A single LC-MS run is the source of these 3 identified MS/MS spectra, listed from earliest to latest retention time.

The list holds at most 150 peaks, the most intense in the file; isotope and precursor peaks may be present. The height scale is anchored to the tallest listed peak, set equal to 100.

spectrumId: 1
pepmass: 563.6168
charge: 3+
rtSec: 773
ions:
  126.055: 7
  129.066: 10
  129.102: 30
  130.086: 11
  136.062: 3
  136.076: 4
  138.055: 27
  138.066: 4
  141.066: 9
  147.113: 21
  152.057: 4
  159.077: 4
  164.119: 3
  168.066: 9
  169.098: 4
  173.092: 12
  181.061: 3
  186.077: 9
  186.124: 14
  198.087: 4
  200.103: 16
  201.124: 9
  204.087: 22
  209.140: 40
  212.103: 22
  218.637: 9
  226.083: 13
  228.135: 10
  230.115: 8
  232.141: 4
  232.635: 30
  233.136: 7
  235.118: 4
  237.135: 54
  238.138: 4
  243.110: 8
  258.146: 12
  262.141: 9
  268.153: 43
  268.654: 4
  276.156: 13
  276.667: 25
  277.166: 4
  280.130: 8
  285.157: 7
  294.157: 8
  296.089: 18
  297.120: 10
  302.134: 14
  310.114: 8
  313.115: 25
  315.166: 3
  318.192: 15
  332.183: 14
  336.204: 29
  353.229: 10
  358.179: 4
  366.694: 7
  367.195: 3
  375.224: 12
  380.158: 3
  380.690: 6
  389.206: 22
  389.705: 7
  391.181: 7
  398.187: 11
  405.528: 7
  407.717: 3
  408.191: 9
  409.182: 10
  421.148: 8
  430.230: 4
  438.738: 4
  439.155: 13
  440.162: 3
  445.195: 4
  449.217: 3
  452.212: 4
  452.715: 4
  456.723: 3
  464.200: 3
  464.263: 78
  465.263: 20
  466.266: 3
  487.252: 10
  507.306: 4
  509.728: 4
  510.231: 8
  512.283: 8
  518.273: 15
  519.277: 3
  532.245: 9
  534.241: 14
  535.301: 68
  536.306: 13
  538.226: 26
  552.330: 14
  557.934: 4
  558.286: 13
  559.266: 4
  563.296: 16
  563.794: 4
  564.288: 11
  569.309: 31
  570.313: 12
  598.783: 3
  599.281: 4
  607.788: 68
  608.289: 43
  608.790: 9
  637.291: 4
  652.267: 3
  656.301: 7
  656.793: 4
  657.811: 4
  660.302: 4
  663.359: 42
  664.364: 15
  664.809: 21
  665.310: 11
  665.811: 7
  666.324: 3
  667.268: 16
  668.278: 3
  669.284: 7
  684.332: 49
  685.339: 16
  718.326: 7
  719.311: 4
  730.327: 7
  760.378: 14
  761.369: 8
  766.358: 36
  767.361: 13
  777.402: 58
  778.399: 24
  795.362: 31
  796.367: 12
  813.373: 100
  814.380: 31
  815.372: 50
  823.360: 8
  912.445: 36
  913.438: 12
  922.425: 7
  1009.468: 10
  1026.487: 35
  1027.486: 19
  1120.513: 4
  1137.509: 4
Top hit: HVVQAQNVEDGHVEK
Confidence in the match: 99%
Mods: none
Calculated monoisotopic mass: 1687.8278 Da
Species: Photorhabdus laumondii
Peak identities:
- 129.102: y1-18
- 130.086: y1-17
- 147.113: y1
- 200.103: QA internal
- 209.140: a2
- 228.135: VQ internal
- 232.635: b4(2+)
- 233.136: b4(2+) isotope
- 237.135: b2
- 238.138: b2 isotope
- 243.110: QN internal
- 258.146: y2-18
- 268.153: b5(2+)
- 268.654: b5(2+) isotope
- 276.156: y2
- 285.157: y5(2+)
- 294.157: GHV internal
- 310.114: DGH internal
- 318.192: b3-18
- 332.183: b6(2+)
- 336.204: b3
- 375.224: y3
- 380.690: b7-17(2+)
- 389.206: b7(2+)
- 389.705: b7(2+) isotope
- 398.187: y7-18(2+)
- 409.182: DGHV internal
- 430.230: b8-17(2+)
- 438.738: b8(2+)
- 439.155: EDGH internal
- 440.162: EDGH internal isotope
- 456.723: y8(2+)
- 464.263: b4
- 465.263: b4 isotope
- 466.266: b4 2nd isotope
- 507.306: a5
- 512.283: y4
- 518.273: b5-17
- 519.277: b5-17 isotope
- 535.301: b5
- 536.306: b5 isotope
- 569.309: y5
- 570.313: y5 isotope
- 657.811: b12(2+)
- 663.359: b6
- 664.364: b6 isotope
- 666.324: y6-18
- 684.332: y6
- 685.339: y6 isotope
- 760.378: b7-17
- 761.369: b7-17 isotope
- 777.402: b7
- 778.399: b7 isotope
- 795.362: y7-18
- 796.367: y7-18 isotope
- 813.373: y7
- 814.380: y7 isotope
- 912.445: y8
- 913.438: y8 isotope
- 1009.468: y9-17
- 1026.487: y9
- 1027.486: y9 isotope
- 1137.509: y10-17

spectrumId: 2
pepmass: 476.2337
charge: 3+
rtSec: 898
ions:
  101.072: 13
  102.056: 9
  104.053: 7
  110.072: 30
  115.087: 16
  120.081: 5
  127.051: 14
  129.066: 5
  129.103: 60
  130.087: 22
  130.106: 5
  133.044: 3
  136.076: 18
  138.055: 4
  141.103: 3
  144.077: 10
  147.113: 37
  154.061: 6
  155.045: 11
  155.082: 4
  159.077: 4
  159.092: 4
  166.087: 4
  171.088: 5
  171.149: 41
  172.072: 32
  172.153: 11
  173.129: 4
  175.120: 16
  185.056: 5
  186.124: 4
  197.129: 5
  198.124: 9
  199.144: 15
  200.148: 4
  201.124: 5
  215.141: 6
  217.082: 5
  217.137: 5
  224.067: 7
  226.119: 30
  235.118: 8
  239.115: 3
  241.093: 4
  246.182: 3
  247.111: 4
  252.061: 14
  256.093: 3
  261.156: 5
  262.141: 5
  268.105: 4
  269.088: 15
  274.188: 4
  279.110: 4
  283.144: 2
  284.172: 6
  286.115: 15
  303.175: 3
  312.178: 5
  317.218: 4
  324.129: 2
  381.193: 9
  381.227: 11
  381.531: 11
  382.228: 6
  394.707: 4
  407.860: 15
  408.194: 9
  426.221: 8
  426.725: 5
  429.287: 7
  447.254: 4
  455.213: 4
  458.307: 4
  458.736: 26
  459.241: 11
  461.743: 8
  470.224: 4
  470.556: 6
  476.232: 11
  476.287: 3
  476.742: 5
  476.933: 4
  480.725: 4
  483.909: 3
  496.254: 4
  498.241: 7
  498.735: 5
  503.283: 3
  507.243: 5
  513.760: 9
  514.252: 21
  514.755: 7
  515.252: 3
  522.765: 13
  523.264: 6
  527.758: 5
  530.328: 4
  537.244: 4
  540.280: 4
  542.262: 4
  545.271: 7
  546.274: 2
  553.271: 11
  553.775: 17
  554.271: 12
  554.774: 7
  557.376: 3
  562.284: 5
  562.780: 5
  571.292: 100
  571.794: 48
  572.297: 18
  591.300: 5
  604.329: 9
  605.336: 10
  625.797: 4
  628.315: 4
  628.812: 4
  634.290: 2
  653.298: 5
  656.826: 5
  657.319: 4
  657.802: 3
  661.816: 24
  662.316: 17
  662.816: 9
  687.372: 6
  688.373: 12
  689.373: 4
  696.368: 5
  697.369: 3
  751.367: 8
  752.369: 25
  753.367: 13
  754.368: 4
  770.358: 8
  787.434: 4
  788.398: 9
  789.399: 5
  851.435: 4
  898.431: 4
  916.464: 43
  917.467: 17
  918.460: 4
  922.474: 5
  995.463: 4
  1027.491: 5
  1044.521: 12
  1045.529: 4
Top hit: NGNPQGASRPWDK
Confidence in the match: 99%
Mods: none
Calculated monoisotopic mass: 1425.6749 Da
Species: Photorhabdus laumondii
Peak identities:
- 101.072: Imm-Q
- 129.103: y1-18
- 130.087: y1-17
- 130.106: y1-18 isotope
- 144.077: a2
- 147.113: y1
- 154.061: b2-18
- 155.045: b2-17
- 159.092: Imm-W
- 172.072: b2
- 262.141: y2
- 268.105: b3-18
- 269.088: b3-17
- 283.144: PQG internal
- 286.115: b3
- 381.193: y10(3+)
- 381.531: y10(3+) isotope
- 394.707: y6(2+)
- 458.736: y8(2+)
- 459.241: y8(2+) isotope
- 470.224: parent-18(3+)
- 470.556: parent-17(3+)
- 476.232: parent(3+)
- 513.760: y9-18(2+)
- 514.252: y9-17(2+)
- 514.755: y9-17(2+) isotope
- 515.252: y9-17(2+) 2nd isotope
- 522.765: y9(2+)
- 523.264: y9(2+) isotope
- 545.271: y4
- 546.274: y4 isotope
- 562.284: y10-18(2+)
- 562.780: y10-17(2+)
- 571.292: y10(2+)
- 571.794: y10(2+) isotope
- 572.297: y10(2+) 2nd isotope
- 628.315: y11(2+)
- 628.812: y11(2+) isotope
- 656.826: y12(2+)
- 657.319: y12(2+) isotope
- 788.398: y6
- 789.399: y6 isotope
- 916.464: y8
- 917.467: y8 isotope
- 918.460: y8 2nd isotope
- 1027.491: y9-17
- 1044.521: y9
- 1045.529: y9 isotope
Likely co-fragmented peptide: VVM(ox)TADAVK/2 at m/z 475.25, with b2 199.144, y2 246.182, y3 317.218, y5 503.283, y6 604.329, y7 751.367

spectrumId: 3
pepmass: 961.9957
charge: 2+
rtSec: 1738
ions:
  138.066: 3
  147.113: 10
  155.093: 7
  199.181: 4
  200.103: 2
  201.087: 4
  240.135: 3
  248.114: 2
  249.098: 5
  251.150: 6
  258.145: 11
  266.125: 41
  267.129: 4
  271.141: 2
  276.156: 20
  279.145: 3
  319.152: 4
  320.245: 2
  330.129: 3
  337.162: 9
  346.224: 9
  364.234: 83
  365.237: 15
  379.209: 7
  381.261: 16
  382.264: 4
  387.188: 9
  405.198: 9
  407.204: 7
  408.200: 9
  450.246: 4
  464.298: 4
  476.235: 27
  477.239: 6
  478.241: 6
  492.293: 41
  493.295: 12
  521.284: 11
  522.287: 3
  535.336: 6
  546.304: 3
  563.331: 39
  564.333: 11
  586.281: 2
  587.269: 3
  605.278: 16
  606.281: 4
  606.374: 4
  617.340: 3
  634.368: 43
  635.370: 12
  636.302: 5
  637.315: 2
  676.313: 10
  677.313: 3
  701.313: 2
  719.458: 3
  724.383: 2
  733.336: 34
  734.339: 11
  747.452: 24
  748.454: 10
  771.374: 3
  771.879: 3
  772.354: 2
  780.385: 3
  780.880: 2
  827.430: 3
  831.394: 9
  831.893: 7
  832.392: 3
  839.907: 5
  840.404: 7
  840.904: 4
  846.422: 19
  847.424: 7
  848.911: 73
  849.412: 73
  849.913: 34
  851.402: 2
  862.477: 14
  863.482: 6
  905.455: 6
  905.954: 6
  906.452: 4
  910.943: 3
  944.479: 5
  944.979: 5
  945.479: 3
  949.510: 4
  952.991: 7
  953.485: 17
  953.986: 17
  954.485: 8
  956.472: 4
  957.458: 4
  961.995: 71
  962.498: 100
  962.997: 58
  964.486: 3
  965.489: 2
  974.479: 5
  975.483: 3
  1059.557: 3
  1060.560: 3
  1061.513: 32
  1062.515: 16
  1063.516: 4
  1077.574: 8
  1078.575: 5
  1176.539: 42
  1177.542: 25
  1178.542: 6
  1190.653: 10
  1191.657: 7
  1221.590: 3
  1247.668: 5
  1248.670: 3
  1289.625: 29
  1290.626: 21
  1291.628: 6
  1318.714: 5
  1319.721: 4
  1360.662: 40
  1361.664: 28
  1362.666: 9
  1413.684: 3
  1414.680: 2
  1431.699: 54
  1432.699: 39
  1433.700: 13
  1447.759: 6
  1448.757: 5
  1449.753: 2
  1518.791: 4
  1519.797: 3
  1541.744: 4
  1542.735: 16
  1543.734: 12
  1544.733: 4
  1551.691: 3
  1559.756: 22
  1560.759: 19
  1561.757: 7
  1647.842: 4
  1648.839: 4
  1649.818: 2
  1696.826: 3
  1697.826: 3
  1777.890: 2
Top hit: LLHQAAIDSQLGAEAEEK
Confidence in the match: 99%
Mods: none
Calculated monoisotopic mass: 1921.9745 Da
Species: Photorhabdus laumondii
Peak identities:
- 147.113: y1
- 199.181: a2
- 200.103: QA internal
- 201.087: AE internal
- 251.150: LH internal
- 258.145: y2-18
- 266.125: HQ internal
- 267.129: HQ internal isotope
- 271.141: QAA internal
- 276.156: y2
- 330.129: EAE internal
- 337.162: HQA internal
- 346.224: b3-18
- 364.234: b3
- 365.237: b3 isotope
- 379.209: LHQ internal
- 387.188: y3-18
- 405.198: y3
- 408.200: HQAA internal
- 450.246: LHQA internal
- 464.298: a4
- 476.235: y4
- 477.239: y4 isotope
- 492.293: b4
- 493.295: b4 isotope
- 535.336: a5
- 546.304: b5-17
- 563.331: b5
- 564.333: b5 isotope
- 587.269: y5-18
- 605.278: y5
- 606.281: y5 isotope
- 606.374: a6
- 617.340: b6-17
- 634.368: b6
- 635.370: b6 isotope
- 676.313: y6
- 677.313: y6 isotope
- 719.458: a7
- 724.383: b14(2+)
- 733.336: y7
- 734.339: y7 isotope
- 747.452: b7
- 748.454: b7 isotope
- 771.374: y15-18(2+)
- 771.879: y15-18(2+) isotope
- 780.385: y15(2+)
- 780.880: y15(2+) isotope
- 839.907: y16-18(2+)
- 840.404: y16-17(2+)
- 840.904: y16-17(2+) isotope
- 846.422: y8
- 847.424: y8 isotope
- 848.911: y16(2+)
- 849.412: y16(2+) isotope
- 849.913: y16(2+) 2nd isotope
- 862.477: b8
- 863.482: b8 isotope
- 905.455: y17(2+)
- 905.954: y17(2+) isotope
- 906.452: y17(2+) 2nd isotope
- 949.510: b9
- 952.991: parent-18(2+)
- 953.485: parent-17(2+)
- 953.986: parent-17(2+) isotope
- 954.485: parent-17(2+) 2nd isotope
- 956.472: y9-18
- 957.458: y9-17
- 961.995: parent(2+)
- 962.498: parent(2+) isotope
- 962.997: parent(2+) 2nd isotope
- 974.479: y9
- 975.483: y9 isotope
- 1059.557: b10-18
- 1060.560: b10-18 isotope
- 1061.513: y10
- 1062.515: y10 isotope
- 1063.516: y10 2nd isotope
- 1077.574: b10
- 1078.575: b10 isotope
- 1176.539: y11
- 1177.542: y11 isotope
- 1178.542: y11 2nd isotope
- 1190.653: b11
- 1191.657: b11 isotope
- 1247.668: b12
- 1248.670: b12 isotope
- 1289.625: y12
- 1290.626: y12 isotope
- 1291.628: y12 2nd isotope
- 1318.714: b13
- 1319.721: b13 isotope
- 1360.662: y13
- 1361.664: y13 isotope
- 1362.666: y13 2nd isotope
- 1413.684: y14-18
- 1414.680: y14-18 isotope
- 1431.699: y14
- 1432.699: y14 isotope
- 1433.700: y14 2nd isotope
- 1447.759: b14
- 1448.757: b14 isotope
- 1449.753: b14 2nd isotope
- 1518.791: b15
- 1519.797: b15 isotope
- 1541.744: y15-18
- 1542.735: y15-17
- 1543.734: y15-17 isotope
- 1544.733: y15-17 2nd isotope
- 1559.756: y15
- 1560.759: y15 isotope
- 1561.757: y15 2nd isotope
- 1647.842: b16
- 1648.839: b16 isotope
- 1649.818: b16 2nd isotope
- 1696.826: y16
- 1697.826: y16 isotope

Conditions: The sample originates from Photorhabdus laumondii. Enzyme: trypsin. Instrument: Q Exactive.